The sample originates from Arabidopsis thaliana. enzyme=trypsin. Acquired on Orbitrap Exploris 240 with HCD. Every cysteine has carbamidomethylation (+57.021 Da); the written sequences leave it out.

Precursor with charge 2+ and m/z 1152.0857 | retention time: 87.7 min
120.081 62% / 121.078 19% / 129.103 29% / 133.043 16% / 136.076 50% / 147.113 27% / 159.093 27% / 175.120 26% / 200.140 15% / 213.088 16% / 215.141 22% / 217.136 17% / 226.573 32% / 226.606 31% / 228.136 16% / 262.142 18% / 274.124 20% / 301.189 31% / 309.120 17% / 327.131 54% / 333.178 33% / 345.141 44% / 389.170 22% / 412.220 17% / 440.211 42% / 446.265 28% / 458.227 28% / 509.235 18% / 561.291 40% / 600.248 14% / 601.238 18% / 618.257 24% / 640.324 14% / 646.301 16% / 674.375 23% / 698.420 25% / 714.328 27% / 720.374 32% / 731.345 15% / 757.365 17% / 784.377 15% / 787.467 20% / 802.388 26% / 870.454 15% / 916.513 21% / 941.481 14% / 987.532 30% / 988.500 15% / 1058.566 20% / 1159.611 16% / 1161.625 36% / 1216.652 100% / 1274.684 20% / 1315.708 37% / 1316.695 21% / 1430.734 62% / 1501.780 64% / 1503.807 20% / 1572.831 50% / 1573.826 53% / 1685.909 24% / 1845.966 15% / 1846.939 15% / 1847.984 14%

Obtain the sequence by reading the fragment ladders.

The precursor ion (m/z 1152.0857, charge 2+) has a neutral mass of 2302.157 Da.

y series read C-terminus first; origin at water plus a proton (19.018):
y1 147.113: +128.095 = K
y2 262.142: +115.029 = D
y3 333.178: +71.036 = A
y4 446.265: +113.087 = L/I
y5 561.291: +115.026 = D
y6 674.375: +113.084 = L/I
y7 787.467: +113.092 = L/I
y8 916.513: +129.046 = E
y9 987.532: +71.019 = A
y10 1058.566: +71.034 = A
y11 1159.611: +101.045 = T
y12 1216.652: +57.041 = G
y13 1315.708: +99.056 = V
y14 1430.734: +115.026 = D
y15 1501.780: +71.046 = A
y16 1572.831: +71.051 = A
y17 1685.909: +113.078 = L/I
Remaining mass between the last y ion and MH+: 617.26 = a gap, left open

b series read N-terminus first; origin at a proton (1.007):
b(n) 345.141: +344.134 = a gap, left open
b(n) 458.227: +113.086 = L/I
b(n) 618.257: +160.030 = C(+57.02)
b(n) 731.345: +113.088 = L/I
b(n) 802.388: +71.043 = A

So far the sequence reads {344.134}LCLAADVGTAAELLDLADK, with masses in place of the unread parts. Any L could be I.

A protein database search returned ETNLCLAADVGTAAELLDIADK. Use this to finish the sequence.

ETN accounts for the 344.134 gap (calc. 344.133).
Its calculated mass is 2302.136 Da, and the precursor gives 2302.157.

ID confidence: very high
Fragment ions: 129.103 y1-H2O, 133.043 C(cam) immonium, 147.113 y1, 200.140 internal-NL-CO, 213.088 b2-H2O, 228.136 internal-NL, 262.142 y2, 274.124 internal-LC, 327.131 b3-H2O, 333.178 y3, 345.141 b3, 440.211 b4-H2O, 446.265 y4, 458.227 b4, 561.291 y5, 600.248 b5-H2O, 601.238 b5-NH3, 618.257 b5, 674.375 y6, 731.345 b6, 784.377 b7-H2O, 787.467 y7, 802.388 b7, 916.513 y8, 987.532 y9, 1058.566 y10, 1159.611 y11, 1216.652 y12, 1315.708 y13, 1430.734 y14, 1501.780 y15, 1572.831 y16, 1573.826 y16 isotope, 1685.909 y17